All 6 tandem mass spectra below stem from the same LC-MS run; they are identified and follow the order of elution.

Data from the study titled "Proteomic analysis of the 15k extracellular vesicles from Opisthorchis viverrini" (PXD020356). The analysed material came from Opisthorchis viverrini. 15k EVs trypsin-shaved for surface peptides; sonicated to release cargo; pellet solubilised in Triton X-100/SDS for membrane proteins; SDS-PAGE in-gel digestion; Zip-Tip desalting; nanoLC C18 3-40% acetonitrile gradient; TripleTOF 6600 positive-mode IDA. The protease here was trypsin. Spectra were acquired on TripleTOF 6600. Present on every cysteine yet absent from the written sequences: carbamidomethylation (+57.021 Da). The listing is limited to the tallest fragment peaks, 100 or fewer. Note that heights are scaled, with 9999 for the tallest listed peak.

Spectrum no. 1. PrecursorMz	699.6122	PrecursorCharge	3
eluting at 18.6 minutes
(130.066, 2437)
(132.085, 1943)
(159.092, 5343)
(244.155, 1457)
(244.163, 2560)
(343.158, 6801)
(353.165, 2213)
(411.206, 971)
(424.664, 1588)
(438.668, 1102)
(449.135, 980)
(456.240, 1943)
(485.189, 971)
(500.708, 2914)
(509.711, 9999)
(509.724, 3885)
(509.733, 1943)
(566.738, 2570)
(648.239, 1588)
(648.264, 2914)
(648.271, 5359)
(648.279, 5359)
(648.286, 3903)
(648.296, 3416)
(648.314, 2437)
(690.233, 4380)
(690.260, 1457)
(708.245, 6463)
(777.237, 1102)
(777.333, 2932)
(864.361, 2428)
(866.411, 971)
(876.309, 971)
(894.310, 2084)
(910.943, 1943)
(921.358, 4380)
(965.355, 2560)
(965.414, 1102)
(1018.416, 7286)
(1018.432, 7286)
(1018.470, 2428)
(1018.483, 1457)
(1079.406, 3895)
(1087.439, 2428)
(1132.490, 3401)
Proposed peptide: CCGATGTWANPGSEPESCR
Chance of being right: 99%
Ion assignments: 159.092: immonium W | 449.135: b4+ | 500.708: y9-H2O++ | 509.711: y9++ | 566.738: y10++ | 648.279: y5+ | 690.233: b7-H2O+ | 708.245: b7+ | 777.333: y6+ | 864.361: y7+ | 876.309: b8-H2O+ | 894.310: b8+ | 921.358: y8+ | 965.355: b9+ | 1018.432: y9+ | 1079.406: b10+ | 1132.490: y10+

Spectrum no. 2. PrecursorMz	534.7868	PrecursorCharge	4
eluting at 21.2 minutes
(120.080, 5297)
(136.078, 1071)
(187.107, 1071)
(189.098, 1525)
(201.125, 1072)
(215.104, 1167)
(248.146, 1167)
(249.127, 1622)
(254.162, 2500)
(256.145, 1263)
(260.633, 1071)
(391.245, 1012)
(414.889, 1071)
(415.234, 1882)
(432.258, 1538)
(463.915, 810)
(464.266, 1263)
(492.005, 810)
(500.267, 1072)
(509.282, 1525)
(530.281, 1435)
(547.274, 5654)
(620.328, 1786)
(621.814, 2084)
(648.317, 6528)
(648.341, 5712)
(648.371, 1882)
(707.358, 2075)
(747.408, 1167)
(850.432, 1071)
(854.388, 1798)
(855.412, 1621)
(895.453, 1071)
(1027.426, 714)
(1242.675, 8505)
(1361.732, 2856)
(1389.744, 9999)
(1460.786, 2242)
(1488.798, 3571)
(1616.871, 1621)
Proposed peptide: RPHEIIRDPQFVTDGISR
Chance of being right: 90%
Ion assignments: 120.080: immonium F | 187.107: b3-H2O++ | 201.125: internal VT | 254.162: b2+ | 260.633: b4++ | 414.889: b10+++ | 415.234: y4-NH3+ | 432.258: y4+ | 463.915: b11+++ | 509.282: b8++ | 530.281: precursor-H2O++++ | 547.274: y5+ | 648.341: y6+ | 747.408: y7+ | 1242.675: b10+ | 1389.744: b11+ | 1488.798: b12+ | 1616.871: y14+

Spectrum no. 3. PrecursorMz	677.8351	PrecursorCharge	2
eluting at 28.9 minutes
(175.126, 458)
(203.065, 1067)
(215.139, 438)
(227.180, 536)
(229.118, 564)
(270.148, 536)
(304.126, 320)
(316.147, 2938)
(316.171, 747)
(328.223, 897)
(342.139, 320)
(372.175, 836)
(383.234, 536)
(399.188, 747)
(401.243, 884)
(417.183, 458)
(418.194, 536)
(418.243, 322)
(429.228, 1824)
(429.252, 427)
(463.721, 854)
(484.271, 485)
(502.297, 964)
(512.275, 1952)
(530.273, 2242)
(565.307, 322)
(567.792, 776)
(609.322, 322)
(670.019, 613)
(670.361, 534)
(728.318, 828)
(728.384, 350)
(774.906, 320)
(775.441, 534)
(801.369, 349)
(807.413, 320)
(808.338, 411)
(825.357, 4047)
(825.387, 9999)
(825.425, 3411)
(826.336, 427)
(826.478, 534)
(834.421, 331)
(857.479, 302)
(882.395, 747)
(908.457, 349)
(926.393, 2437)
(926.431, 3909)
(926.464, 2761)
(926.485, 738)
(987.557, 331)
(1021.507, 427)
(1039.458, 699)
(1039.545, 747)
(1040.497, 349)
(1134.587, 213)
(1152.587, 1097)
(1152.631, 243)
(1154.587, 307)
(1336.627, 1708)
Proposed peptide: SDLLTPYFNER
Chance of being right: 90%
Ion assignments: 203.065: b2+ | 215.139: internal LT | 229.118: internal DL | 316.147: b3+ | 328.223: internal LLT | 418.194: y3+ | 429.228: b4+ | 463.721: y7++ | 512.275: b5-H2O+ | 530.273: b5+ | 567.792: y9-H2O++ | 609.322: b6-H2O+ | 728.318: y5+ | 825.387: y6+ | 926.431: y7+ | 1021.507: y8-H2O+ | 1134.587: y9-H2O+ | 1152.587: y9+

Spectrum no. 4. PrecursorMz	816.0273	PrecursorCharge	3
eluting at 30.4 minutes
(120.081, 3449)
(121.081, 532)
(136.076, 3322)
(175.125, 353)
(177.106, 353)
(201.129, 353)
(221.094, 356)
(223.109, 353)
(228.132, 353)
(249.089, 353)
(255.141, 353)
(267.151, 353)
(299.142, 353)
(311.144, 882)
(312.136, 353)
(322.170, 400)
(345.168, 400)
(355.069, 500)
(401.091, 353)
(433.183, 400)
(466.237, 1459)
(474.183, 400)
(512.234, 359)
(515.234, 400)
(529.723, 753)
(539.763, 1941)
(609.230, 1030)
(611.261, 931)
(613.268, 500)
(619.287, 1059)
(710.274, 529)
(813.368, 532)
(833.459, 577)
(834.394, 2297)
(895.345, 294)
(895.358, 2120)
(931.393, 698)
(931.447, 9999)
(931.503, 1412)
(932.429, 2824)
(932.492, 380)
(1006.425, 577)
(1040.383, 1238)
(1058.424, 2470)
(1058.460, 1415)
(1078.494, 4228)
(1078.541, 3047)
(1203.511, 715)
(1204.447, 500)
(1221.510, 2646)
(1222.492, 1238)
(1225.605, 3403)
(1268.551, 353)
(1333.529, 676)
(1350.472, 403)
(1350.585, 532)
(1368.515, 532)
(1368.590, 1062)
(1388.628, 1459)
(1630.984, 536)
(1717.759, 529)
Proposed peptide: M(+15.99)TTCVTGQYYFFPSQSDLER
Chance of being right: 90%
Ion assignments: 120.081: immonium F | 136.076: immonium Y | 221.094: a2+ | 249.089: b2+ | 466.237: y8++ | 539.763: y9++ | 609.230: b5+ | 710.274: b6+ | 834.394: y7+ | 895.358: b8+ | 931.447: y8+ | 1058.424: b9+ | 1204.447: b10-NH3+ | 1221.510: b10+ | 1225.605: y10+ | 1388.628: y11+

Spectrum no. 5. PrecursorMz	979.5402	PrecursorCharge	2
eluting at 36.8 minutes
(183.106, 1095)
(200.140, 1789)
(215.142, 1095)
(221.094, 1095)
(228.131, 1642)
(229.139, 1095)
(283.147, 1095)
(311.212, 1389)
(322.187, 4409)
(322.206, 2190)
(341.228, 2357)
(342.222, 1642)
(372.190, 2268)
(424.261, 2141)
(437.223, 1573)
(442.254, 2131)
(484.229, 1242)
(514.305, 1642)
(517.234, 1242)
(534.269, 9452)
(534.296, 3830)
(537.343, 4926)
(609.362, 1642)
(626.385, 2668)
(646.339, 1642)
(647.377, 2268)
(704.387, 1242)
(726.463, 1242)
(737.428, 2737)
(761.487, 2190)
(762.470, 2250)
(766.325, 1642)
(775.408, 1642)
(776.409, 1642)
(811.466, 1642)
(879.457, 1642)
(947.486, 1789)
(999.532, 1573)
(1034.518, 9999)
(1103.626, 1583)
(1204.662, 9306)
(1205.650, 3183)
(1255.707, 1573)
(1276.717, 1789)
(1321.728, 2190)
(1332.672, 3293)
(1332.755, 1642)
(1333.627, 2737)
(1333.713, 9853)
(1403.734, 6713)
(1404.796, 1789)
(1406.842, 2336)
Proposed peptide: NIITLAGAGISTAAGIPDFR
Chance of being right: 90%
Ion assignments: 200.140: a2+ | 228.131: b2+ | 322.187: y2+ | 424.261: b4-H2O+ | 517.234: y4-NH3+ | 534.269: y4+ | 537.343: b5-H2O+ | 609.362: b6-NH3+ | 626.385: b6+ | 737.428: b8-NH3+ | 775.408: y7+ | 776.409: y7+ iso1 | 811.466: b9+ | 947.486: y9+ | 1034.518: y10+ | 1332.672: y14+ | 1403.734: y15+

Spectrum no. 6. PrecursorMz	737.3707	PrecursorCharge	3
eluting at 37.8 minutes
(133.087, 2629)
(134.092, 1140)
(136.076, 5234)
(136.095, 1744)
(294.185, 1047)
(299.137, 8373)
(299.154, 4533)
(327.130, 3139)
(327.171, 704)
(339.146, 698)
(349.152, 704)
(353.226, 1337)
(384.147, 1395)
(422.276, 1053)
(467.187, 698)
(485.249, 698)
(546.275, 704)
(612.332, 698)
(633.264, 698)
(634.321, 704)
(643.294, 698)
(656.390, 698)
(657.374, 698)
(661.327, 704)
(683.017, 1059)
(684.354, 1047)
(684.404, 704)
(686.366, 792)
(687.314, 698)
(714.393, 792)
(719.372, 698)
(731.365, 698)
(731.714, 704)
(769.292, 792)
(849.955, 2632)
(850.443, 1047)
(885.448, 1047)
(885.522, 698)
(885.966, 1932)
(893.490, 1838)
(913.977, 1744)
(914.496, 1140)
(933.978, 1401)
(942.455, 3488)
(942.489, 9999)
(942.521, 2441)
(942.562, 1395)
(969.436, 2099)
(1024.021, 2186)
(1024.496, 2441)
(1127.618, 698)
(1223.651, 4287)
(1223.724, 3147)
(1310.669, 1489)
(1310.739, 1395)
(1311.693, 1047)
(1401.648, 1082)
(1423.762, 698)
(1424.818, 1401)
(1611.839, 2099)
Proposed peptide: YYGGASTSLSPLSELFDKFK
Chance of being right: 90%
Ion assignments: 136.076: immonium Y | 294.185: y2+ | 299.137: a2+ | 327.130: b2+ | 349.152: internal YGGA | 422.276: y3+ | 612.332: y10++ | 683.017: y19+++ | 731.365: precursor-H2O+++ | 849.955: y15++ | 913.977: y17++ | 933.978: y18-NH3++ | 942.489: y18++ | 969.436: b10-H2O+ | 1024.021: y19++ | 1223.651: y10+ | 1423.762: y12+ | 1611.839: y14+